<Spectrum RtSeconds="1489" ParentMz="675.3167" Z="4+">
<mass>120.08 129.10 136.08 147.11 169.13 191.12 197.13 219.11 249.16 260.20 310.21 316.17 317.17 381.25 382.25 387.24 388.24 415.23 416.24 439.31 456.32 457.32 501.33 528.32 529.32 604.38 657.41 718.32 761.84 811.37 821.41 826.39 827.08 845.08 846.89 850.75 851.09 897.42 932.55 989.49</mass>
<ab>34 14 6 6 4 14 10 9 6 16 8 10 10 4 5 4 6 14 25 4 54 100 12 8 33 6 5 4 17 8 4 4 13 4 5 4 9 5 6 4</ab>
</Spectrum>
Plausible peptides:
1. IYELEEGATAVSFDEEHHATNAHK - 90%
Mods: none | Molecular formula: C117H172N32O42 | Calculated mass: 2697.2307 Da | Precursor mass error: +2.6 ppm | Intensity explained: 20% | Cleavages seen: 6 of 23 | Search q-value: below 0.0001 | Organism: Cellulophaga lytica | Precursor neutral mass: 2697.238 Da
Assignments: imm(F) (120.08) | y1-H2O (129.10) | imm(Y) (136.08) | y1 (147.11) | a2 (249.16) | y12++ (718.32) | y13++ (761.84) | y14++ (811.37) | y15++ (846.89) | y16++ (897.42)

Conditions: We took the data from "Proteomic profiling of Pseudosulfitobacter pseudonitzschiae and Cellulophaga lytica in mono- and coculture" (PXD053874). Species listed for the study: Cellulophaga lytica and Pseudosulfitobacter pseudonitzschiae. Protease for the digest: trypsin. Instrument: Orbitrap Exploris 480 (fragmentation by HCD).